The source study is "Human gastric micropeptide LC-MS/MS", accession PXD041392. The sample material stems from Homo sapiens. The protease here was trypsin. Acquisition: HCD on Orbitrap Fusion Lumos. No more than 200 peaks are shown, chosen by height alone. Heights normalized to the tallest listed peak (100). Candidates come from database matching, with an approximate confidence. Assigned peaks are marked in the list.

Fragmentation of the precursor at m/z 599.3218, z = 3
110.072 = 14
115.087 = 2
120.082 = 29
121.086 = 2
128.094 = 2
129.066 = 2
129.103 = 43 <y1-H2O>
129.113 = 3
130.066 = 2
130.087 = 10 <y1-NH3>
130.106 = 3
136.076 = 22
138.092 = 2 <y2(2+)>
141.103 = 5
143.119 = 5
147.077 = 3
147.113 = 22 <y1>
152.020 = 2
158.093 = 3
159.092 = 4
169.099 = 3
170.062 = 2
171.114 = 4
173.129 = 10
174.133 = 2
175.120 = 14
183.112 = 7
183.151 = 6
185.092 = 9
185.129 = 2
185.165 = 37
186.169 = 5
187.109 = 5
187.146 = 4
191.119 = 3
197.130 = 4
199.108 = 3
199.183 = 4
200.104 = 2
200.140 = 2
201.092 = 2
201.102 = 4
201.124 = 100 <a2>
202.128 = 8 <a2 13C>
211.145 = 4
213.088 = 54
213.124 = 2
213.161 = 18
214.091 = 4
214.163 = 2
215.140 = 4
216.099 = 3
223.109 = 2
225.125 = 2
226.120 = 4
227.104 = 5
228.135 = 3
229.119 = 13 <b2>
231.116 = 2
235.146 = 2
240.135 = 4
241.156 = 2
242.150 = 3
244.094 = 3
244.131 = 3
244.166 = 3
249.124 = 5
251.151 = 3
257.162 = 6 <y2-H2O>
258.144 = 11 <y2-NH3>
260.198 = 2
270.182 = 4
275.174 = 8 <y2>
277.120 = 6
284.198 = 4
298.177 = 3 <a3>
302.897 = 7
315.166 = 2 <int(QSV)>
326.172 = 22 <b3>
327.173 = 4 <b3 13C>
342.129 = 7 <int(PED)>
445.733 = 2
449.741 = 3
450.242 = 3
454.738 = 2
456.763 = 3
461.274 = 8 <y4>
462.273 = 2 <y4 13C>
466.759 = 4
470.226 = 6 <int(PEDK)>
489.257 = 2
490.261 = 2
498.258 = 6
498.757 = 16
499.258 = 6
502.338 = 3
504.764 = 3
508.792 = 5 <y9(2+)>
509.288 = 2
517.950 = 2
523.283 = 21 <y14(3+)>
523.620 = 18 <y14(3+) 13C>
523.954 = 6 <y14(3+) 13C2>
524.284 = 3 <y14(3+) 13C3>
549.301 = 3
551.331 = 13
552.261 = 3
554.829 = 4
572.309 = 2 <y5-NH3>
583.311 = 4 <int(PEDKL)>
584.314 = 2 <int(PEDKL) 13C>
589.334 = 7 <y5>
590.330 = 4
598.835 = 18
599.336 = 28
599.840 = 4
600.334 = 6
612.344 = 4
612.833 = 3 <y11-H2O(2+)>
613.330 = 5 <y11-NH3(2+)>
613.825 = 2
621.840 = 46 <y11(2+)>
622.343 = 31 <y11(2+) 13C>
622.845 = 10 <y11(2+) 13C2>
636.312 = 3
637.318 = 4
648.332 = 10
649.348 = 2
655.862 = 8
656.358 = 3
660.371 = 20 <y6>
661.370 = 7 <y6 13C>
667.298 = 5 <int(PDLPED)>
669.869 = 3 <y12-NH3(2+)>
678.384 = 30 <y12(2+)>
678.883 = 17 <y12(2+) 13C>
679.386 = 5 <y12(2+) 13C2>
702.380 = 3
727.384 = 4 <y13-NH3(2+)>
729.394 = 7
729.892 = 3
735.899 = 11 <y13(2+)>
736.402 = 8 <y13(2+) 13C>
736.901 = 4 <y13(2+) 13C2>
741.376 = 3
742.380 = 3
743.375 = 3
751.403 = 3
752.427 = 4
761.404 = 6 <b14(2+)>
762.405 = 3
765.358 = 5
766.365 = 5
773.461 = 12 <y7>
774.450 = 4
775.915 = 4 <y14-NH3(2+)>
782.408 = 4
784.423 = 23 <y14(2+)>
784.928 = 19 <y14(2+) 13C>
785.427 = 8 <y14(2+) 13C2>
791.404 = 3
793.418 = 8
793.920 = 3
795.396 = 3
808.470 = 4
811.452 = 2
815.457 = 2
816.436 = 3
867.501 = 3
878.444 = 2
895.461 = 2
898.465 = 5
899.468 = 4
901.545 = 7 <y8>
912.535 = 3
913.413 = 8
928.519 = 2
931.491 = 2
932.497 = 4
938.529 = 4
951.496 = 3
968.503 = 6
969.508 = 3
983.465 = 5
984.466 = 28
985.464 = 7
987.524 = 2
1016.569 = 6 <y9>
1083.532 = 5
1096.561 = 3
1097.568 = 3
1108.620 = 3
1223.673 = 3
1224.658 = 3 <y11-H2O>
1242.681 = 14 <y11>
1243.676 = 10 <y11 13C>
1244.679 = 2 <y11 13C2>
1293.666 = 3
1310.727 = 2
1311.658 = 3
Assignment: DLPDLPEDKLAQSVQK
ID confidence: very strong, 99%
Modified residues: none
Chemical formula: C78H130N20O28
Theoretical neutral mass: 1794.9363 Da
Error: +4.0 ppm
Explained intensity: 46%
Bonds covered: 12 of 15
Source protein: Hypoxia up-regulated protein 1 (HYOU1, Q9Y4L1)
Position in protein: 707-722
Taxon: Homo sapiens
Neutral mass: 1794.944 Da
Specificity: one end was not made by the enzyme
Order not fixed by the main ion series: D1-L2, P6-E7, S13-V14